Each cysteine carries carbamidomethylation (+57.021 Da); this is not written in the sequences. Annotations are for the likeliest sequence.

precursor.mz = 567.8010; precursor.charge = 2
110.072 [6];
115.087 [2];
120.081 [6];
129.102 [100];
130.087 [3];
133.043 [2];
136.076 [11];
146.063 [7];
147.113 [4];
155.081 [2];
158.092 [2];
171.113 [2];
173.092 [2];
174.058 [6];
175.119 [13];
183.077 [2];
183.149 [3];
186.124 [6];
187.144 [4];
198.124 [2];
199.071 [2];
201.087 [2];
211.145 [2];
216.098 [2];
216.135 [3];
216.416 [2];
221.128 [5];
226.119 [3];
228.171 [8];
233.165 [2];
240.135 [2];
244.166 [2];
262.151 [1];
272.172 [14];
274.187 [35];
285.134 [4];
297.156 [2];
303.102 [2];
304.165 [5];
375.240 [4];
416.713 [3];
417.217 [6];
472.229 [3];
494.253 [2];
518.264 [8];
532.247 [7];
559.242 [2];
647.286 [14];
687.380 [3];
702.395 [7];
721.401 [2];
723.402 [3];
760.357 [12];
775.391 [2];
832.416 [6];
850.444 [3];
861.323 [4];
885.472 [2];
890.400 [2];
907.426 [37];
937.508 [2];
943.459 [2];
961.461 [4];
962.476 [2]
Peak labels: 175.119 [y1] | 417.217 [y3] | 532.247 [y4] | 760.357 [y6] | 907.426 [y7] | 518.264 [y8++] | 228.171 [b2] | 375.240 [b3] | 158.092 [y1-NH3] | 890.400 [y7-NH3] | 211.145 [b2-NH3] | 943.459 [b8-NH3] | 472.229 [b8-NH3++] | 120.081 [F immonium]
Match: VKFLDDQNR
Reliability: confident, 99%
Elemental formula: C49H79N15O16
Mass error: +4.0 ppm
Intensity explained: 27%
Bond coverage: 6 of 8
Protein match: 40S ribosomal protein S28 (LOC104584494, I1HW13)

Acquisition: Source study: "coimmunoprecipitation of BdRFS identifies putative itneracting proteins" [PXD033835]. Sample origin: Brachypodium distachyon. Sample details: material: leaf; health: healthy; extract: co-immunoprecipitation eluate, in-gel trypsin digest. Cleaved with trypsin. Tandem mass spectra were obtained on Q Exactive HF by means of HCD fragmentation.